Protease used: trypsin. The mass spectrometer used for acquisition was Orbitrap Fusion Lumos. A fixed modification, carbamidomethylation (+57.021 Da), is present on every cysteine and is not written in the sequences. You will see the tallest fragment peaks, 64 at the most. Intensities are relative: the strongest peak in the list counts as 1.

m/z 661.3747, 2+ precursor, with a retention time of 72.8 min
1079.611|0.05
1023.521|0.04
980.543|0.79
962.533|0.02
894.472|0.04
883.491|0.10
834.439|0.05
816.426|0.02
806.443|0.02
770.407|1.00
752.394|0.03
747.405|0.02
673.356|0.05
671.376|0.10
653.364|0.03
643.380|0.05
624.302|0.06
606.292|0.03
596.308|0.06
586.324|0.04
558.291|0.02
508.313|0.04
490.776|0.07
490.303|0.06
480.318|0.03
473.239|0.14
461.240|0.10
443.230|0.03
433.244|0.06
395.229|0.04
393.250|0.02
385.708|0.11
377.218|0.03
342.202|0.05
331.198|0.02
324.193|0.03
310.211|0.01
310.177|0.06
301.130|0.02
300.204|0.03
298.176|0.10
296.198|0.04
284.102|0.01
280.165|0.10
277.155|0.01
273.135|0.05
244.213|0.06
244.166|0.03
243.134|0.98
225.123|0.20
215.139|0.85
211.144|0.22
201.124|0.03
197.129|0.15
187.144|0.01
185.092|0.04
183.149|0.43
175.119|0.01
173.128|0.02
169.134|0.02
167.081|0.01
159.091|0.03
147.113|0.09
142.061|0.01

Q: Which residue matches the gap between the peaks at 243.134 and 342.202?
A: With a residue mass of 99.068, valine (V) matches the gap of 99.068.

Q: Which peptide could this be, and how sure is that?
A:
  ELVPLPSIYYK [0.99]

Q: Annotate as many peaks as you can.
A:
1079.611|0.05 y9
1023.521|0.04 unassigned
980.543|0.79 y8
962.533|0.02 y8-H2O
894.472|0.04 unassigned
883.491|0.10 y7
834.439|0.05 unassigned
816.426|0.02 unassigned
806.443|0.02 unassigned
770.407|1.00 y6
752.394|0.03 y6-H2O
747.405|0.02 unassigned
673.356|0.05 y5
671.376|0.10 internal PLPSIY
653.364|0.03 unassigned
643.380|0.05 unassigned
624.302|0.06 internal PSIYY
606.292|0.03 unassigned
596.308|0.06 unassigned
586.324|0.04 y4
558.291|0.02 unassigned
508.313|0.04 internal PLPSI
490.776|0.07 y8(2+)
490.303|0.06 unassigned
480.318|0.03 unassigned
473.239|0.14 y3
461.240|0.10 internal PSIY
443.230|0.03 unassigned
433.244|0.06 y7-H2O(2+)
395.229|0.04 internal PLPS
393.250|0.02 unassigned
385.708|0.11 y6(2+)
377.218|0.03 unassigned
342.202|0.05 b3
331.198|0.02 unassigned
324.193|0.03 b3-H2O
310.211|0.01 internal LVP
310.177|0.06 y2
301.130|0.02 unassigned
300.204|0.03 unassigned
298.176|0.10 internal LPS
296.198|0.04 unassigned
284.102|0.01 unassigned
280.165|0.10 internal LPS-H2O
277.155|0.01 internal IY
273.135|0.05 unassigned
244.213|0.06 unassigned
244.166|0.03 unassigned
243.134|0.98 b2
225.123|0.20 b2-H2O
215.139|0.85 a2
211.144|0.22 internal PL
201.124|0.03 internal SI
197.129|0.15 internal VP
187.144|0.01 unassigned
185.092|0.04 internal PS
183.149|0.43 internal PL-CO
175.119|0.01 unassigned
173.128|0.02 internal SI-CO
169.134|0.02 internal VP-CO
167.081|0.01 internal PS-H2O
159.091|0.03 unassigned
147.113|0.09 y1
142.061|0.01 unassigned
Probably mixed in: NWEFAMTLSPK (2+, m/z 662.32): 244.166 y2, 301.130 b2, 331.198 y3, 747.405 y7, 894.472 y8, 1023.521 y9